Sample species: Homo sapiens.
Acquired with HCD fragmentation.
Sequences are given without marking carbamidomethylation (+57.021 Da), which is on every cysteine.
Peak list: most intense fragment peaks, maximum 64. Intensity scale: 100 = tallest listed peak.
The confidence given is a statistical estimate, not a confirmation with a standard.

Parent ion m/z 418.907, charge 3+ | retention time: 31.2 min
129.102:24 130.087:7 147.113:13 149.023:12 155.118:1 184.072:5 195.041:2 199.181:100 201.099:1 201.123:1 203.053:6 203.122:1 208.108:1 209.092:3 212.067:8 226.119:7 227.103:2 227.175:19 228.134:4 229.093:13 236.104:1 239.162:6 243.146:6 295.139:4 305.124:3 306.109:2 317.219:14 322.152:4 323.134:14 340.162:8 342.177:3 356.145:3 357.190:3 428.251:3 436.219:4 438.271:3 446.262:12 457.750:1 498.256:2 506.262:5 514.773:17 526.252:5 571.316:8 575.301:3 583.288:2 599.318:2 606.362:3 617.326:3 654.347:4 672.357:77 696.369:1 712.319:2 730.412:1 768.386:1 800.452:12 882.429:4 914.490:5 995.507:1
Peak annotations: 147.113 y1 +K, 317.219 y3 +GL, 446.262 y4 +E, 575.301 y5 +E, 672.357 y6 +P, 800.452 y7 +K, 914.490 y8 +N, 457.750 y8^2, 514.773 y9^2 +N, 571.316 y10^2 +I, 227.175 b2 +II, 498.256 b9^2, 129.102 y1-H2O, 130.087 y1-NH3, 428.251 y4-H2O, 654.347 y6-H2O, 506.262 y9-NH3^2, 199.181 a2, 201.099 int(NN-CO), 209.092 int(PE-H2O), 227.103 int(PE), 228.134 int(IN), 229.093 int(NN), 243.146 int(NK), 342.177 int(INN), 356.145 int(PEE), 357.190 int(NNK), 526.252 int(PEEGL)
Best candidate: IINNKPEEGLK [firm]
Monoisotopic mass: 1253.6980 Da
Bonds covered: 10 of 10
Residues whose order the peaks leave open: none